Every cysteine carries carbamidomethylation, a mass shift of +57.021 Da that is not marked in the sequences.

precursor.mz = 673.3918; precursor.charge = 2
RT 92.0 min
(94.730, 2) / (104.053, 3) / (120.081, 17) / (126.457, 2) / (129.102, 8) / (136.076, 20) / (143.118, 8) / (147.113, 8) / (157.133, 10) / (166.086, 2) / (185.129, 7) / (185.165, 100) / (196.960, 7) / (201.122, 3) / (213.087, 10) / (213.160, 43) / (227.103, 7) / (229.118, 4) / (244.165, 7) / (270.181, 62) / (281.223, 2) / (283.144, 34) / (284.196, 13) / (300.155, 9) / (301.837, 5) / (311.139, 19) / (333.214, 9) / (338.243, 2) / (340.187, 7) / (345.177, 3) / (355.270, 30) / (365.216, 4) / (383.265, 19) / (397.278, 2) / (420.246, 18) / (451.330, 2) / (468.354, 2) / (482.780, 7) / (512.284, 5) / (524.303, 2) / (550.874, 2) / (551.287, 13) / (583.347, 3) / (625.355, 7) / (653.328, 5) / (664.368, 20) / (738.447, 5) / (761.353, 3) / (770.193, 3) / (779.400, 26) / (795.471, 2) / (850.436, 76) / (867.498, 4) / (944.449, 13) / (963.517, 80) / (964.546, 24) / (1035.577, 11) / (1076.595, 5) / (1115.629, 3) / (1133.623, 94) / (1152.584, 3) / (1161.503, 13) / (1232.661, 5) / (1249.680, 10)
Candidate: LVGLIADLMSSVK
Confidence in the match: 99%
Other candidates: n/a
Formula: C60H108N14O18S; Calculated monoisotopic mass: 1344.7687 Da; Cleavages seen: 10 of 12; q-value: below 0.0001; From protein: COP9 signalosome complex subunit 6 (SMACR_07365, A0A8S8ZQD8); Organism: Sordaria macrospora; Order taken from the database: L1-V2, S11-V12
Labelled peaks:
(94.730, 2) "unknown" / (104.053, 3) "imm. M" / (120.081, 17) "unknown" / (126.457, 2) "unknown" / (129.102, 8) "y(1)-H2O" / (136.076, 20) "unknown" / (143.118, 8) "unknown" / (147.113, 8) "y(1)" / (157.133, 10) "int IA-CO" / (166.086, 2) "unknown" / (185.129, 7) "int IA" / (185.165, 100) "a(2)" / (196.960, 7) "unknown" / (201.122, 3) "int DL-CO" / (213.087, 10) "unknown" / (213.160, 43) "b(2)" / (227.103, 7) "unknown" / (229.118, 4) "int DL" / (244.165, 7) "unknown" / (270.181, 62) "b(3)" / (281.223, 2) "unknown" / (283.144, 34) "unknown" / (284.196, 13) "int GLI" / (300.155, 9) "int IAD" / (301.837, 5) "unknown" / (311.139, 19) "unknown" / (333.214, 9) "y(3)" / (338.243, 2) "unknown" / (340.187, 7) "unknown" / (345.177, 3) "unknown" / (355.270, 30) "a(4)" / (365.216, 4) "unknown" / (383.265, 19) "b(4)" / (397.278, 2) "unknown" / (420.246, 18) "y(4)" / (451.330, 2) "unknown" / (468.354, 2) "unknown" / (482.780, 7) "unknown" / (512.284, 5) "unknown" / (524.303, 2) "unknown" / (550.874, 2) "unknown" / (551.287, 13) "y(5)" / (583.347, 3) "unknown" / (625.355, 7) "unknown" / (653.328, 5) "unknown" / (664.368, 20) "y(6)" / (738.447, 5) "unknown" / (761.353, 3) "unknown" / (770.193, 3) "unknown" / (779.400, 26) "y(7)" / (795.471, 2) "unknown" / (850.436, 76) "y(8)" / (867.498, 4) "unknown" / (944.449, 13) "unknown" / (963.517, 80) "y(9)" / (964.546, 24) "unknown" / (1035.577, 11) "unknown" / (1076.595, 5) "y(10)" / (1115.629, 3) "unknown" / (1133.623, 94) "y(11)" / (1152.584, 3) "unknown" / (1161.503, 13) "unknown" / (1232.661, 5) "unknown" / (1249.680, 10) "unknown"

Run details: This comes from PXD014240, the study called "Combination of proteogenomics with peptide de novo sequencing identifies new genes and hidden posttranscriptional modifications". The sample derives from Sordaria macrospora. Protease for the digest: trypsin.